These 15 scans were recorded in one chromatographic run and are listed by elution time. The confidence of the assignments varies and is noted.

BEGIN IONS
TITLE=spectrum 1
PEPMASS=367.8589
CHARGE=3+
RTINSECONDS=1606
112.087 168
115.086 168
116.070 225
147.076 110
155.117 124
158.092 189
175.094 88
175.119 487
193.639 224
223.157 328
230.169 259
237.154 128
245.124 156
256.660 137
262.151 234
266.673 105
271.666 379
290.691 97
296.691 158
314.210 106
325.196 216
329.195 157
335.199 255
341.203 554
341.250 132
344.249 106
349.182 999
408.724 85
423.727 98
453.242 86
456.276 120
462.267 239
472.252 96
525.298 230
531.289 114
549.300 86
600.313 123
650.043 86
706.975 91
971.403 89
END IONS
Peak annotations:
y1 +R 175.119
y2 +S 262.151
y3 +S 349.182
y3^2 175.094
y4 +L 462.267
b1^2 +(tmt)-R 193.639
b2^2 +S 237.154
y1-17 158.092
y2-17 245.124
y5-98 531.289
b2-17 456.276
b3-98^2 271.666
precursor-98^3 335.199
immonium R-17 112.087
intact tag 230.169
Proposed sequence: (tmt)-RSS(ph)LSSR
Estimated probability: 85%
Lower-ranked matches: (tmt)-RS(ph)SLSSR - 10%
Precursor error: +0.6 ppm
Order taken from the database: none

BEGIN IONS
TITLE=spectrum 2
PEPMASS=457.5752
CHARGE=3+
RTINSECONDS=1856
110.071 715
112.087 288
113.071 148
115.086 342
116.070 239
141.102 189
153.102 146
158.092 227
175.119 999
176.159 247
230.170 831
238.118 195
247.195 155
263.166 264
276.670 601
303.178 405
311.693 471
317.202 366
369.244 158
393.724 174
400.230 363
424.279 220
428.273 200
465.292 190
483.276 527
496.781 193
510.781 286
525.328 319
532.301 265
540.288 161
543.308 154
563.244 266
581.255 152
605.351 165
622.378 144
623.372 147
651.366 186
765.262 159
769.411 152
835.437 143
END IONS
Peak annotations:
y1 +R 175.119
y3 +PR 428.273
y4 +P 525.328
y4^2 263.166
y5 +P 622.378
y5^2 311.693
b1 +(tmt)-S 317.202
b3 +PS(ph) 581.255
y1-17 158.092
y5-17 605.351
y5-17^2 303.178
b3-98 483.276
b3-18 563.244
b5-98 651.366
immonium R-17 112.087
intact tag 230.170
Proposed sequence: (tmt)-SPS(ph)PAPPPRR
Estimated probability: 80%
Lower-ranked matches: (tmt)-S(ph)PSPAPPPRR - 20%
Protein match: Serine/arginine repetitive matrix protein 1 (SRRM1, Q8IYB3)
Protein's organism: Homo sapiens

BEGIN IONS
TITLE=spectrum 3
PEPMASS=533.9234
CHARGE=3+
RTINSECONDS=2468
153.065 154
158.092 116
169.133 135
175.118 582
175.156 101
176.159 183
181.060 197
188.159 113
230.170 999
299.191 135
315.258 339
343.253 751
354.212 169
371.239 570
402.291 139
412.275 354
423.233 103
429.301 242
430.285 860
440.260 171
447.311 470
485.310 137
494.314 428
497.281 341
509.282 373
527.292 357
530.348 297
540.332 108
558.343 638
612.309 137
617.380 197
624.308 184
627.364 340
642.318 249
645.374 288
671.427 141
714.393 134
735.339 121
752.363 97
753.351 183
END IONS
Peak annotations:
y1 +R 175.118
y3 +PV 371.239
b1 +(tmt)-L 343.253
b2 +S 430.285
b3 +Q 558.343
b4 +S 645.374
y1-17 158.092
y3-17 354.212
y4-98 440.260
y5-98 527.292
y6-98 642.318
b2-18 412.275
b3-18 540.332
b4-18 627.364
b5-18 714.393
a1 315.258
a2 402.291
a3 530.348
a4 617.380
intact tag 230.170
Proposed sequence: (tmt)-LSQSSQDSS(ph)PVR
Estimated probability: 90%
Lower-ranked matches: (tmt)-LSQSSQDS(ph)SPVR - 5%
Precursor error: -1.3 ppm
Protein match: Histone acetyltransferase KAT7 (KAT7, O95251)
Protein's organism: Homo sapiens
Order taken from the database: S5-S9, P10-V11

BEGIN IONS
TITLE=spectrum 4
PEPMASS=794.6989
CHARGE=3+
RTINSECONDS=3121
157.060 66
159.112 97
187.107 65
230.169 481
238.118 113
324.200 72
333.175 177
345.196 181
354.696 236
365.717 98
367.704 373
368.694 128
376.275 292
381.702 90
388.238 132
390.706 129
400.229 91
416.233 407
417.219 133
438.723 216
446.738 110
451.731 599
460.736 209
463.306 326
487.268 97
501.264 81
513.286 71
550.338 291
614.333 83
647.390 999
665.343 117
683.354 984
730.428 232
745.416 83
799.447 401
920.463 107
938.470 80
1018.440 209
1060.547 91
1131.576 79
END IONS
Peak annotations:
y1 +K(tmt) 376.275
y2 +S 463.306
y3 +S 550.338
y4 +P 647.390
y4^2 324.200
b1 +(tmt)-D 345.196
b2 +A 416.233
b3 +P 513.286
b4 +T 614.333
y5-98 730.428
y5-98^2 365.717
b5-98 683.354
b8-98 938.470
b8-18 1018.440
a2 388.238
int SV-28 159.112
int SV 187.107
intact tag 230.169
Proposed sequence: (tmt)-DAPTS(ph)PASVASSSST(ph)PSSK(tmt)
Estimated probability: 90%
Precursor error: -2.4 ppm
Protein match: Transducin-like enhancer protein 3 (TLE3, Q04726)
Protein's organism: Homo sapiens
Order taken from the database: S5-T15

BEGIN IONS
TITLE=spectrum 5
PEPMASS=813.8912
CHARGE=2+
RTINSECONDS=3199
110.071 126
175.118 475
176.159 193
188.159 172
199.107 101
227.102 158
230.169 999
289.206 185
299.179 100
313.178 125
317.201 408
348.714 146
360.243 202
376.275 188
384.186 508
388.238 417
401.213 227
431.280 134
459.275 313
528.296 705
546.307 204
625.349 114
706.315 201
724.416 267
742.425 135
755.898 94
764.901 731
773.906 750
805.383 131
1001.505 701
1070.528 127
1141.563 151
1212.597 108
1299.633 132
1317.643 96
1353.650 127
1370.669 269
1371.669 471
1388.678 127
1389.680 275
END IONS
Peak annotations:
y1 +R 175.118
y3 +PE 401.213
y6 +SSM 706.315
y7 +V 805.383
y9 +PV 1001.505
b1 +(tmt)-S 317.201
b2 +A 388.238
b3 +A 459.275
y3-17 384.186
y10-98 1070.528
y11-98 1141.563
y12-98 1212.597
b4-98 528.296
b5-98 625.349
b6-98 724.416
a1 289.206
a2 360.243
a3 431.280
precursor-98^2 764.901
int PE-28 199.107
int PE 227.102
intact tag 230.169
Proposed sequence: (tmt)-SAAS(ph)PVVSSMPER
Estimated probability: 99%
Precursor error: -0.5 ppm
Protein match: Protein SON (SON, P18583)
Protein's organism: Homo sapiens
Order taken from the database: P5-V6, S8-M10, P11-E12

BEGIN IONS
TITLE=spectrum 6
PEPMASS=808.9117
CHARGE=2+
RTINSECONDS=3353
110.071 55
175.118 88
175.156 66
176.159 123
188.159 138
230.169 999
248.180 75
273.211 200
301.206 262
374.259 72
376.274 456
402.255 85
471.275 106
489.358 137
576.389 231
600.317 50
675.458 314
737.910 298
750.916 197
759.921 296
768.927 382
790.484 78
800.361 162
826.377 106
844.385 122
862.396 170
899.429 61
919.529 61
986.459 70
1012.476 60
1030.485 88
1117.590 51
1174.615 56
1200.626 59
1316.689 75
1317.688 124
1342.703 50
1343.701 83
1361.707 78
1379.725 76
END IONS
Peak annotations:
y1 +K(tmt) 376.274
y2 +I 489.358
y3 +S 576.389
y4 +V 675.458
y5 +D 790.484
y6 +E 919.529
b1 +(tmt)-A 301.206
b2 +T 402.255
y8-98 1117.590
b3-98 471.275
b4-98 600.317
b6-98 844.385
b8-98 1030.485
a1 273.211
a2 374.259
precursor-98^2 759.921
intact tag 230.169
Proposed sequence: (tmt)-ATS(ph)EEDVSIK(tmt)
Estimated probability: 99%
Precursor error: -1.4 ppm
Protein match: Telomere-associated protein RIF1 (RIF1, Q5UIP0)
Protein's organism: Homo sapiens
Order taken from the database: S3-E4

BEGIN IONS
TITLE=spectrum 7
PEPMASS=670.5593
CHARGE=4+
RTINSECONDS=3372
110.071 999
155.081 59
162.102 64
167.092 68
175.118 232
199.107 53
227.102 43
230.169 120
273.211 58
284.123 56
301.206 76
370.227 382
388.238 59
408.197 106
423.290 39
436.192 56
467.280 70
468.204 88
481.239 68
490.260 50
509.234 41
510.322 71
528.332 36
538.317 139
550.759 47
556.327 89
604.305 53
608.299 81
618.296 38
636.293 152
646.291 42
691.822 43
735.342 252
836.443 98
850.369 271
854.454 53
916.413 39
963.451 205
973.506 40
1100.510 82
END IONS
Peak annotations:
y1 +R 175.118
y4 +SLD 490.260
y5 +N 604.305
y6 +M 735.342
y7 +D 850.369
y8 +L 963.451
y9 +H 1100.510
y9^2 550.759
y13^2 691.822
b1 +(tmt)-A 301.206
b2 +S(ph) 468.204
b4 +PA 636.293
b2-98 370.227
b3-98 467.280
b4-98 538.317
b8-98 836.443
b8-18 916.413
b9-98 973.506
a1 273.211
a4 608.299
int PG 155.081
int PE-28 199.107
int PE 227.102
int PEG 284.123
int PGSGH 436.192
int PEGPGA 509.234
immonium H 110.071
intact tag 230.169
Proposed sequence: (tmt)-AS(ph)PAPGSGHPEGPGAHLDMNSLDR
Estimated probability: 99%
Precursor error: -1.1 ppm
Protein match: Mitochondrial import receptor subunit TOM70 (TOMM70, O94826)
Protein's organism: Homo sapiens
Order taken from the database: P3-A4, P5-E11, G12-A15, S21-D23

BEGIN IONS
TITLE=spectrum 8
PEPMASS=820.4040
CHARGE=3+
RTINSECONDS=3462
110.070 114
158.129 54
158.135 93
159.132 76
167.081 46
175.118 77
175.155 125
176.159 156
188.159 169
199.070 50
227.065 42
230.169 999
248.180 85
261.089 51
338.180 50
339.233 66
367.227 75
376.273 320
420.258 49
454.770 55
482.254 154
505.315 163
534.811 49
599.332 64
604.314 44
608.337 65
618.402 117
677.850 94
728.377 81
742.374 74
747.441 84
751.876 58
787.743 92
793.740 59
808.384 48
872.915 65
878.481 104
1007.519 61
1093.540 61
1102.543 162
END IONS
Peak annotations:
y1 +K(tmt) 376.273
y2 +E 505.315
y3 +I 618.402
y4 +E 747.441
y5 +M 878.481
y6 +E 1007.519
b1 +(tmt)-H 367.227
b2 +D 482.254
b3^2 +K(tmt) 420.258
b5 +S(ph)S 1093.540
b4-98^2 454.770
b8-98^2 677.850
b9-98^2 742.374
a1 339.233
precursor-98^3 787.743
immonium H 110.070
intact tag 230.169
Proposed sequence: (tmt)-HDK(tmt)S(ph)STEEEMEIEK(tmt)
Estimated probability: 85%
Lower-ranked matches: (tmt)-HDK(tmt)SS(ph)TEEEMEIEK(tmt) - 10%
Precursor error: -0.2 ppm
Protein match: Golgin subfamily B member 1 (GOLGB1, Q14789)
Protein's organism: Homo sapiens
Order taken from the database: S4-S5, T6-E8

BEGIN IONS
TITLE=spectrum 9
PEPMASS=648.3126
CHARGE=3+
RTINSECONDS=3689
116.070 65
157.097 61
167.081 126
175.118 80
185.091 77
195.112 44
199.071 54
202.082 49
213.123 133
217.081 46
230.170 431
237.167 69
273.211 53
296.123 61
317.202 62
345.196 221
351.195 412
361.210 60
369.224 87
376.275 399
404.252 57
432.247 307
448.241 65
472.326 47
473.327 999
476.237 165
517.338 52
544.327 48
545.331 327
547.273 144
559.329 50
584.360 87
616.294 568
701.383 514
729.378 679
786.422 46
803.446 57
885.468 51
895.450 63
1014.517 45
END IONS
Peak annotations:
y1 +K(tmt) 376.275
y2 +P 473.327
y2^2 237.167
y5 +SNE 803.446
b1 +(tmt)-D 345.196
b2 +M 476.237
b3 +A 547.273
y3-18 584.360
y5-17 786.422
b4-98 616.294
b5-98 729.378
a1 317.202
a2 448.241
int PS-28 157.097
int PS-18 167.081
int PS 185.091
int SE-18 199.071
int SN 202.082
int SE 217.081
intact tag 230.170
Proposed sequence: (tmt)-DMAS(ph)LPSESNEPK(tmt)
Estimated probability: 98%
Precursor error: -0.0 ppm
Protein match: SEC23-interacting protein (SEC23IP, Q9Y6Y8)
Protein's organism: Homo sapiens
Order taken from the database: S4-E8, S9-E11

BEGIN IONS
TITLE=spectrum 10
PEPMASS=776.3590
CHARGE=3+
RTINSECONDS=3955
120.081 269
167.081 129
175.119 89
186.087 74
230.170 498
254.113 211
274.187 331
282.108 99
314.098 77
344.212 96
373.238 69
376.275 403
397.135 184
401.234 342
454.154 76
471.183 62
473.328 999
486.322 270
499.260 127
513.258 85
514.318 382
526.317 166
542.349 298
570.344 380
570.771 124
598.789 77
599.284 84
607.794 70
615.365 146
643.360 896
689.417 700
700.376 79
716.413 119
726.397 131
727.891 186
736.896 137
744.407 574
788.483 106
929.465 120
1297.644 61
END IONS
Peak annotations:
y1 +K(tmt) 376.275
y2 +P 473.328
b2 +(tmt)-GN 401.234
b3 +I 514.318
b4 +E 643.360
b5 +T 744.407
y3-98 542.349
y4-98 689.417
y5-98 788.483
b5-18 726.397
a2 373.238
a3 486.322
a4 615.365
a5 716.413
int GQ 186.087
immonium F 120.081
intact tag 230.170
Proposed sequence: (tmt)-GNIETTS(ph)EDGQVFS(ph)PK(tmt)
Estimated probability: 70%
Lower-ranked matches: (tmt)-GNIETT(ph)SEDGQVFS(ph)PK(tmt) - 30%
Protein match: Zinc finger CCCH domain-containing protein 13 (ZC3H13, Q5T200)
Protein's organism: Homo sapiens

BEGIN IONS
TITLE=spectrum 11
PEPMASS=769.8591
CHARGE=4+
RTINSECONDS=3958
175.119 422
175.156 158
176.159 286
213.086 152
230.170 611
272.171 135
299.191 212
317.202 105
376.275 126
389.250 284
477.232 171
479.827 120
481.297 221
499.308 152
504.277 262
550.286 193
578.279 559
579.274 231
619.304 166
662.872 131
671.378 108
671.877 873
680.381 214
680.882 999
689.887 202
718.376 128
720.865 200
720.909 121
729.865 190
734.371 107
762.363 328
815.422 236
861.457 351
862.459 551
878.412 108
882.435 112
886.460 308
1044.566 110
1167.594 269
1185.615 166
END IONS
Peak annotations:
y1 +R 175.119
y3 +LT 389.250
y4 +D 504.277
y5 +D 619.304
y6 +V 718.376
y7 +P 815.422
y8 +A 886.460
b1 +(tmt)-S 317.202
b2 +C(cam) 477.232
b3 +T 578.279
b5 +PS 762.363
y16-98^2 882.435
a3 550.286
a5 734.371
intact tag 230.170
Proposed sequence: (tmt)-SC(cam)TPSPDQISHRAS(ph)LEDAPVDDLTR
Estimated probability: 50%
Lower-ranked matches: (tmt)-SC(cam)TPSPDQIS(ph)HRASLEDAPVDDLTR - 45%
Protein match: Zinc finger CCCH-type antiviral protein 1 (ZC3HAV1, Q7Z2W4)
Protein's organism: Homo sapiens

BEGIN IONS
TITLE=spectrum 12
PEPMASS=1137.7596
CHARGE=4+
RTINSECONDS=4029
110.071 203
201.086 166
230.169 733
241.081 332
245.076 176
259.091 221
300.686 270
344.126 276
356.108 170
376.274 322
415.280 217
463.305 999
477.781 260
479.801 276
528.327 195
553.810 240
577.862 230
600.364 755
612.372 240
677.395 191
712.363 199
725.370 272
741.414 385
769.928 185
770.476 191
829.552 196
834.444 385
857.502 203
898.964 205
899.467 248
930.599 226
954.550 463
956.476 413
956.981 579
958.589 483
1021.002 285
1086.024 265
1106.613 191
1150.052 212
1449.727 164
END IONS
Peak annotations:
y1 +K(tmt) 376.274
y2 +S 463.305
y3 +H 600.364
y3^2 300.686
y5 +GL 770.476
y6 +S 857.502
y7 +P 954.550
y7^2 477.781
b3 +(tmt)-IK(tmt)E 829.552
b3^2 415.280
b4 +E 958.589
b4^2 479.801
b5^2 +P 528.327
b6^2 +V 577.862
b7-98^2 612.372
b9-98^2 741.414
b10-98^2 769.928
b11-98^2 834.444
b12-98^2 898.964
b13-98^2 956.476
b14-98^2 1021.002
a4 930.599
int EA 201.086
int EE-18 241.081
int ED 245.076
int EE 259.091
int PMD 344.126
immonium H 110.071
intact tag 230.169
b12-98^2 isotope 899.467
b13-98^2 isotope 956.981
Proposed sequence: (tmt)-IK(tmt)EEPVS(ph)EEGEEDEEQEAEEEPMDTS(ph)PSGLHSK(tmt)
Estimated probability: 80%
Lower-ranked matches: (tmt)-IK(tmt)EEPVS(ph)EEGEEDEEQEAEEEPMDT(ph)SPSGLHSK(tmt) - 20%
Protein match: DNA-directed RNA polymerase III subunit RPC5 (POLR3E, Q9NVU0)
Protein's organism: Homo sapiens

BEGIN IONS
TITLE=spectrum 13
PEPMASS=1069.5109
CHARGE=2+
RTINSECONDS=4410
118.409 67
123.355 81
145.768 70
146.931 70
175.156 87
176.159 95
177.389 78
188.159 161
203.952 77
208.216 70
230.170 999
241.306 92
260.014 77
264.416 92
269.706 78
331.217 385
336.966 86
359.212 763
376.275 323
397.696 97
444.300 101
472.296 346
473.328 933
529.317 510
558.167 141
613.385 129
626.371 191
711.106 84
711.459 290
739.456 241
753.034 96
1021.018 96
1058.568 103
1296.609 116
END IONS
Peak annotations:
y1 +K(tmt) 376.275
y2 +P 473.328
b1 +(tmt)-E 359.212
b2 +L 472.296
b3 +G 529.317
b4 +P 626.371
b5 +L 739.456
b10 1296.609
y4-98 613.385
a1 331.217
a2 444.300
a5 711.459
int PDDDD 558.167
intact tag 230.170
Proposed sequence: (tmt)-ELGPLPDDDDMAS(ph)PK(tmt)
Estimated probability: 99%
Precursor error: +0.8 ppm
Protein match: Protein polybromo-1 (PBRM1, Q86U86)
Protein's organism: Homo sapiens
Order taken from the database: P6-D10, M11-S13

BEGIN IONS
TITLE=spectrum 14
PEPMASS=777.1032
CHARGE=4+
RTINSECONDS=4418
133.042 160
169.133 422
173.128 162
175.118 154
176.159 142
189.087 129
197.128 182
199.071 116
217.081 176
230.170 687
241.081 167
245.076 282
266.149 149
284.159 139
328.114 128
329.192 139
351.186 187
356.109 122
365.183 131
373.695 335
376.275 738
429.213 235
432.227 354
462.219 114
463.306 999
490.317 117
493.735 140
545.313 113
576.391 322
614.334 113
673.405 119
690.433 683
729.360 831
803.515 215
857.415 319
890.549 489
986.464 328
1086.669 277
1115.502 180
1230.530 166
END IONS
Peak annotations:
y1 +K(tmt) 376.275
y2 +S 463.306
y3 +L 576.391
y4 +N 690.433
y5 +I 803.515
y6 +S 890.549
y8 +PV 1086.669
b2 +(tmt)-SD 432.227
b3 +I 545.313
y4-17 673.405
b4-98 614.334
b5-98 729.360
b6-98 857.415
b7-98 986.464
b8-98 1115.502
b9-98 1230.530
int PV-28 169.133
int ES-28 189.087
int PV 197.128
int ES-18 199.071
int ES 217.081
int ED 245.076
int PVS-18 266.149
int PVS 284.159
immonium C(cam) 133.042
intact tag 230.170
Proposed sequence: (tmt)-SDIS(ph)DQEEDEESEGC(cam)PVSINLSK(tmt)
Estimated probability: 99%
Precursor error: +1.6 ppm
Protein match: Pericentriolar material 1 protein (PCM1, Q15154)
Protein's organism: Homo sapiens
Order taken from the database: S1-D2, S4-C15, P16-V17

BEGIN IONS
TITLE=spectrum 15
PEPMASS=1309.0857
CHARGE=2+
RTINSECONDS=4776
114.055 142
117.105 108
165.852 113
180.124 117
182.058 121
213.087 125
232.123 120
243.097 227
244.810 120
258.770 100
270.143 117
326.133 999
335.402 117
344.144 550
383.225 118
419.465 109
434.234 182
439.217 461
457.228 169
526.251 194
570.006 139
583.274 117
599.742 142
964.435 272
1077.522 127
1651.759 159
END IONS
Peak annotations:
y4 434.234
b1 +(ac)-A 114.055
b2 +E 243.097
b3 +T 344.144
b4 +L 457.228
y10-98 964.435
y11-98 1077.522
b3-18 326.133
b4-18 439.217
b5-18 526.251
b6-18 583.274
Proposed sequence: (ac)-AETLSGLGDSGAAGAAALSSAS(ph)SETGTR
Estimated probability: 30%
Lower-ranked matches: (ac)-AETLSGLGDSGAAGAAALSS(ph)ASSETGTR - 25%; (ac)-AETLSGLGDSGAAGAAALSSASS(ph)ETGTR - 20%; (ac)-AETLSGLGDSGAAGAAALS(ph)SASSETGTR - 15%
Protein match: Scaffold attachment factor B1 (SAFB, Q15424)
Protein's organism: Homo sapiens

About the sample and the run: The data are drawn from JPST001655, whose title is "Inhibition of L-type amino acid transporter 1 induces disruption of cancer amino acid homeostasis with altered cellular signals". The sample originates from Homo sapiens. Conditions of this sample: material: biliary tract cancer cells; strain: KKU-055; time: 30 min; extract: Fe(III)-IMAC phosphopeptide enrichment. The protease used was trypsin. Instrument: Q Exactive.